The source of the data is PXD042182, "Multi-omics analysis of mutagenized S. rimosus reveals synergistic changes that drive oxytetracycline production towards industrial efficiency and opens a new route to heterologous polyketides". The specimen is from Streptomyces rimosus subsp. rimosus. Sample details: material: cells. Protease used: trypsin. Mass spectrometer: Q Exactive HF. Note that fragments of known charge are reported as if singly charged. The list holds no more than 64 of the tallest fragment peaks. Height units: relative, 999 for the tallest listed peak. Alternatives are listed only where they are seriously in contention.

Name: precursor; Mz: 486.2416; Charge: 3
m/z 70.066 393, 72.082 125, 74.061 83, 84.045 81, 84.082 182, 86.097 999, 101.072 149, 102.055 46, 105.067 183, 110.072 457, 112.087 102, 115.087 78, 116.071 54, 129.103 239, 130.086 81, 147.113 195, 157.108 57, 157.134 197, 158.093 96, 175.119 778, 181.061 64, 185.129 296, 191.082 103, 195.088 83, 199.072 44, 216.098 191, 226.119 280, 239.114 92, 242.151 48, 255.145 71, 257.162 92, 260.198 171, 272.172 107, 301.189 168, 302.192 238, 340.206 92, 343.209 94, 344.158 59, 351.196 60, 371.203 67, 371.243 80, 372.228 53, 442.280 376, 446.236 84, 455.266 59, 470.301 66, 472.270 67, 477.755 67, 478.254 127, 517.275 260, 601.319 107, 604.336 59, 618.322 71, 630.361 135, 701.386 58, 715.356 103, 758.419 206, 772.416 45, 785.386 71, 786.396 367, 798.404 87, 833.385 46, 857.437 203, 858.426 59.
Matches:
1. KPGLFSEGSDTYR, strong, 85%
Modified residues: none; Mass error: +2.4 ppm; Explained intensity: 34%; Bonds covered: 3 of 12; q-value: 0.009; Protein match: Sporulation-control protein spo0M (spo0M, A0ABY3ZEF1); Protein positions: 216-228; Taxon: Streptomyces rimosus; Order taken from the database: K1-F5, E7-Y12
Annotated peaks: 70.066 -> Imm-P, 74.061 -> Imm-T, 84.045 -> Imm-E-H2O, 84.082 -> Imm-K-NH3, 86.097 -> Imm-L/I, 102.055 -> Imm-E, 105.067 -> b2-NH3^2, 112.087 -> Imm-R-NH3, 157.108 -> y1-H2O, 158.093 -> y1-NH3, 175.119 -> y1, 272.172 -> b5^2, 371.203 -> b7-H2O^2, 630.361 -> b6, 798.404 -> b8-H2O